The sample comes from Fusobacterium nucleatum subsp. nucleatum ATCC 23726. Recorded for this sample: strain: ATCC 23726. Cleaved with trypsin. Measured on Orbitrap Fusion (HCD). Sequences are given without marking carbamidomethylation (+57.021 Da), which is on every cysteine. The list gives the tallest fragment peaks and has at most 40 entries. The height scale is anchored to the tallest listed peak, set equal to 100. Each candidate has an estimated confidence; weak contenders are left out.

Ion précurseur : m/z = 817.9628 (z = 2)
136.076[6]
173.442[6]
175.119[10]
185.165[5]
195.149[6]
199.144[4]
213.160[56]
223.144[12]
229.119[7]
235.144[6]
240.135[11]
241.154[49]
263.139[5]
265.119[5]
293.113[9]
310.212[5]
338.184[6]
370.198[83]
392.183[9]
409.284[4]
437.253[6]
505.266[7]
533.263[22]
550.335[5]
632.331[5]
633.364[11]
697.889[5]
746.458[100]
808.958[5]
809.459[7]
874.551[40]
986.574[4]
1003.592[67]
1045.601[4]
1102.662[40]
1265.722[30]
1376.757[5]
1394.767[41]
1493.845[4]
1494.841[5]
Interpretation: [+42.0106]-VVEYVEKPVIVYR, more likely than not
Neutral mass: 1633.911 Da
Fragment matches:
- imm Y, 136.076
- y1, 175.119
- a2, 213.160
- b2-H2O, 223.144
- VE internal, 229.119
- YV-CO internal, 235.144
- b2, 241.154
- YV internal, 263.139
- EY-CO internal, 265.119
- EY internal, 293.113
- PVI internal, 310.212
- y2, 338.184
- b3, 370.198
- VEY internal, 392.183
- PVIV internal, 409.284
- y3, 437.253
- a4, 505.266
- b4, 533.263
- y4, 550.335
- b5, 632.331
- y10^2, 633.364
- y11^2, 697.889
- y6, 746.458
- parent-H2O^2, 808.958
- parent-NH3^2, 809.459
- y7, 874.551
- y8-NH3, 986.574
- y8, 1003.592
- y9, 1102.662
- y10, 1265.722
- y11-H2O, 1376.757
- y11, 1394.767
- y12, 1493.845
- y12 iso1, 1494.841